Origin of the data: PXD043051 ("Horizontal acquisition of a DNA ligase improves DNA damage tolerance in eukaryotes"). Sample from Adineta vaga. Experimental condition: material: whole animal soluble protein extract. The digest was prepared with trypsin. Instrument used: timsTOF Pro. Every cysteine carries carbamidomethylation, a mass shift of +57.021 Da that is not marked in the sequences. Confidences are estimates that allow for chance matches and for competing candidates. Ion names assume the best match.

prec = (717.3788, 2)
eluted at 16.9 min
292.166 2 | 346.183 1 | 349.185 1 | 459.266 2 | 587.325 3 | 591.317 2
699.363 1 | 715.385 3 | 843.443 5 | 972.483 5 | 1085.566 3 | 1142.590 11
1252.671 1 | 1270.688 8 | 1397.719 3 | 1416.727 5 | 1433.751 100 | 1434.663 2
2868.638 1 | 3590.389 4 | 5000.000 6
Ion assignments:
292.166	b2
346.183	y3
349.185	b3
459.266	y4
587.325	y5
591.317	b5
715.385	y6
843.443	y7
972.483	y8
1085.566	y9
1142.590	y10
1252.671	y11-H2O
1270.688	y11
1433.751	parent
Likeliest peptide: YKGLEQQQLGNR
Match confidence: 99%
Share of listed intensity explained: 87% | Cleavages seen: 9 of 11 | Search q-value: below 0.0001 | Residues whose order the peaks leave open: G10-R12